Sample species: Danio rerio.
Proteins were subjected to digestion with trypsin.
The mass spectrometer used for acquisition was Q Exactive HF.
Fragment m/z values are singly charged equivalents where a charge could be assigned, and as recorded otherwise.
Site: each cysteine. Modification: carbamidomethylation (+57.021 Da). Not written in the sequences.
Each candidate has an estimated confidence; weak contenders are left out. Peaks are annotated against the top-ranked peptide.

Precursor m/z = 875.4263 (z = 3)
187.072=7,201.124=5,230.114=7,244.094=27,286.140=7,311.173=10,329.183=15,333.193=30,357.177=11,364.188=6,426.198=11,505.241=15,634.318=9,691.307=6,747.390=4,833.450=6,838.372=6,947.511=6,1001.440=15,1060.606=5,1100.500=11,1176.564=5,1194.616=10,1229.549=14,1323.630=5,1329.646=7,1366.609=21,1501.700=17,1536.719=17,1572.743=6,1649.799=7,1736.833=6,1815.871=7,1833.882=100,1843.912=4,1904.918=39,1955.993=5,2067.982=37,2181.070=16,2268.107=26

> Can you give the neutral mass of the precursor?
2623.257 Da; that is (m/z − 1.00728) times 3.

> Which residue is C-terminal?
That is lysine (K).

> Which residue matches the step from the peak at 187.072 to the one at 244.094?
Peak-to-peak difference 57.022; matches glycine (G), residue mass 57.021.

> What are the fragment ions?
y2 = 333.193 | y4 = 505.241 | y6 = 691.307 | y7 = 838.372 | y8 = 1001.440 | y9 = 1100.500 | y10 = 1229.549 | y11 = 1366.609 | y13 = 1536.719 | y14 = 1649.799 | y15 = 1736.833 | y16 = 1833.882 | y17 = 1904.918 | y18 = 2067.982 | y19 = 2181.070 | y20 = 2268.107 | b2 = 187.072 | b3 = 244.094 | b4 = 357.177 | y16-H2O = 1815.871 | b5-H2O = 426.198 | a4 = 329.183 | internal LS = 201.124 | internal DGL = 286.140 | internal SLY = 364.188

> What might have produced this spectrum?
- ADGLSLYAPSLGLHEVYFAN(deam)GDWK (very strong, 98%)

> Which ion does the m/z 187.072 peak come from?
The ion b2 accounts for m/z 187.072: the first 2 residues (AD), charge 1+.